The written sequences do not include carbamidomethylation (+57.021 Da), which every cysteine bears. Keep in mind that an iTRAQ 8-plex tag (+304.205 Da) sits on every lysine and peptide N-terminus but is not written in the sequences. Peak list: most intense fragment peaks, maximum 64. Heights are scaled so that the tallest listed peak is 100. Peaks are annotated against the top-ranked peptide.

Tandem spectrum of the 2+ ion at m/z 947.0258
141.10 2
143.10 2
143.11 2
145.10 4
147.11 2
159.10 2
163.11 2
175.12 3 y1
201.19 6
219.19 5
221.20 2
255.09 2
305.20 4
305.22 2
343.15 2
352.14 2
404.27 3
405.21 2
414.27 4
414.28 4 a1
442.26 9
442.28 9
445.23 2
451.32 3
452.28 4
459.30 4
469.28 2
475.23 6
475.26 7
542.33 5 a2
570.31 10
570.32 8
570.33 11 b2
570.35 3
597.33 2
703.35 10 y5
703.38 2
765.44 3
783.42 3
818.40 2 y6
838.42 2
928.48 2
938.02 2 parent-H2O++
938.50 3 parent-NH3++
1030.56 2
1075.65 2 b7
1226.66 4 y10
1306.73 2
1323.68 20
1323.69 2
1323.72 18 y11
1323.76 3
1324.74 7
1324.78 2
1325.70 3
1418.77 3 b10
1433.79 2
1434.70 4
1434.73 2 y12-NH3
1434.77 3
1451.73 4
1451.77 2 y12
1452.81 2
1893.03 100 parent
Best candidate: HQPPVLVDLDWNR
Assignment confidence: 99%
Modified residues: only the fixed ones | Calculated mass: 1892.0211 Da | Neutral mass: 1892.037 Da | Peptide ends: one end was not made by the enzyme | Residues the ladder does not order: P4-V7, L9-D10, W11-N12

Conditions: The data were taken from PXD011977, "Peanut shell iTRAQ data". The origin of the sample is Arachis hypogaea. Sample details: run type: fraction series; material: shell; extract: high-pH reversed-phase peptide fraction; itraq channels: mixed treatment conditions. Enzyme: trypsin. Data were collected on TripleTOF 5600.